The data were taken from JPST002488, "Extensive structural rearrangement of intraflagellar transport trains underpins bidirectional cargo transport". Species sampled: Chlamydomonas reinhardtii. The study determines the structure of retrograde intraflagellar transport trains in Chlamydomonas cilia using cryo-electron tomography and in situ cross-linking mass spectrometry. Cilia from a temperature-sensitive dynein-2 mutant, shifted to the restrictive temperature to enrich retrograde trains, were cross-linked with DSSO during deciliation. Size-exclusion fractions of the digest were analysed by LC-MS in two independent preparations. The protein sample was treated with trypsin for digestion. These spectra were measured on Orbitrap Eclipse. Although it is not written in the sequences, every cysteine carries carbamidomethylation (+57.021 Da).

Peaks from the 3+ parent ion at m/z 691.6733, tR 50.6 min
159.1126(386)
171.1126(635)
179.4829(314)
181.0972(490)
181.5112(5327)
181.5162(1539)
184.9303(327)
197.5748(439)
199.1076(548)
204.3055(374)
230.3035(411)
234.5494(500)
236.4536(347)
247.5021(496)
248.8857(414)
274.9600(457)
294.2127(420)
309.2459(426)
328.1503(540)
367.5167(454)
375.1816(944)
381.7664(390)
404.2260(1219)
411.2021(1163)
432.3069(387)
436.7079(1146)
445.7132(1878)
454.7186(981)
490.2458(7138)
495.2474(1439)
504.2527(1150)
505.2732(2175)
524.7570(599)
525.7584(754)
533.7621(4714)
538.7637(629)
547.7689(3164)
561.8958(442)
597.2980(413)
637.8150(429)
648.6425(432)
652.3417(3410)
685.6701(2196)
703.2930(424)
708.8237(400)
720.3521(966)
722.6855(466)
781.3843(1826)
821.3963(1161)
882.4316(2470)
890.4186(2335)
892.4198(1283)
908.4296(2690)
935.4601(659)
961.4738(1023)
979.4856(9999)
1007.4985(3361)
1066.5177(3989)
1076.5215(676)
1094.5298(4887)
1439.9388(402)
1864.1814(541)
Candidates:
1) MSRPTFTSVSPTEFTSAAR, high, 99%
Mass error: -0.8 ppm; Taxon: Chlamydomonas reinhardtii; Measured neutral mass: 2071.998 Da
Matched peaks:
159.1126(386) = ?
171.1126(635) = PT-CO internal
179.4829(314) = ?
181.0972(490) = PT-H2O internal
181.5112(5327) = ?
181.5162(1539) = ?
184.9303(327) = ?
197.5748(439) = ?
199.1076(548) = PT internal
204.3055(374) = ?
230.3035(411) = ?
234.5494(500) = ?
236.4536(347) = ?
247.5021(496) = ?
248.8857(414) = ?
274.9600(457) = ?
294.2127(420) = ?
309.2459(426) = ?
328.1503(540) = PTE internal
367.5167(454) = ?
375.1816(944) = b3
381.7664(390) = ?
404.2260(1219) = y4
411.2021(1163) = b7++
432.3069(387) = ?
436.7079(1146) = ?
445.7132(1878) = b8-H2O++
454.7186(981) = b8++
490.2458(7138) = y9++
495.2474(1439) = b9-H2O++
504.2527(1150) = b9++
505.2732(2175) = y5
524.7570(599) = y10-H2O++
525.7584(754) = ?
533.7621(4714) = y10++
538.7637(629) = b10-H2O++
547.7689(3164) = b10++
561.8958(442) = ?
597.2980(413) = ?
637.8150(429) = b12-H2O++
648.6425(432) = ?
652.3417(3410) = y6
685.6701(2196) = precursor-H2O+++
703.2930(424) = ?
708.8237(400) = ?
720.3521(966) = b6
722.6855(466) = ?
781.3843(1826) = y7
821.3963(1161) = b7
882.4316(2470) = y8
890.4186(2335) = b8-H2O
892.4198(1283) = ?
908.4296(2690) = b8
935.4601(659) = ?
961.4738(1023) = y9-H2O
979.4856(9999) = y9
1007.4985(3361) = b9
1066.5177(3989) = y10
1076.5215(676) = b10-H2O
1094.5298(4887) = b10
1439.9388(402) = ?
1864.1814(541) = ?